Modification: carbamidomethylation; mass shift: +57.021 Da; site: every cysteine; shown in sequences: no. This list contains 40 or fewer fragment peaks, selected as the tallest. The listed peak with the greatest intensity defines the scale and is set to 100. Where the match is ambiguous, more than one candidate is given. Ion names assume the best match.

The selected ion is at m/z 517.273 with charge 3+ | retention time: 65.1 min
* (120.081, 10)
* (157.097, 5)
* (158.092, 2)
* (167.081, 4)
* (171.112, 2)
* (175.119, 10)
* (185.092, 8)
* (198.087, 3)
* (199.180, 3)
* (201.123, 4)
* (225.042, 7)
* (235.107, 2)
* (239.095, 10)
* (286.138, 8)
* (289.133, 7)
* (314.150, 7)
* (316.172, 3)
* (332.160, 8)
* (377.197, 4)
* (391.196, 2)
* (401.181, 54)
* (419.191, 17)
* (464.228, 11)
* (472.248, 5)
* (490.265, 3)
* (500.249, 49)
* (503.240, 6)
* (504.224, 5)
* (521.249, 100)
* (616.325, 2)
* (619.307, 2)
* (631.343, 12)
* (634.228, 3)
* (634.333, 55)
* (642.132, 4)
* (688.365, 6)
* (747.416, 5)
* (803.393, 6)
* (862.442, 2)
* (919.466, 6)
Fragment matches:
175.119: y1+
377.197: y3+
464.228: y4+
521.249: y5+
634.333: y6+
747.416: y7+
862.442: y8+
919.466: y9+
185.092: b2+
332.160: b3+
419.191: b4+
631.343: b6+
688.365: b7+
803.393: b8+
158.092: y1-NH3+
289.133: y2-NH3+
503.240: y5-H2O+
504.224: y5-NH3+
616.325: y6-H2O+
167.081: b2-H2O+
314.150: b3-H2O+
401.181: b4-H2O+
500.249: b5-H2O+
157.097: a2+
391.196: a4+
171.112: internal LG
235.107: internal SF
286.138: internal LGD
120.081: immonium F
Sequences that fit:
  [Delta:H(2)C(2)]-ASFSVLGDILGSAMR (90%)
Modified residues: an acetaldehyde adduct on the N-terminus
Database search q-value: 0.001
Source protein: Alpha-2-macroglobulin (A2M, Q7SIH1)
Organism: Bos taurus
Precursor neutral mass: 1548.797 Da
Order taken from the database: A1-S2, V5-L6, A13-M14

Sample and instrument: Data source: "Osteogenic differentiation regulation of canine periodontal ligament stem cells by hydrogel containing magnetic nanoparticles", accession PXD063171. Derived from Canis lupus lupus. Sample details: material: periodontal ligament stem cells. Protein digestion was performed with trypsin. The data come from Q Exactive.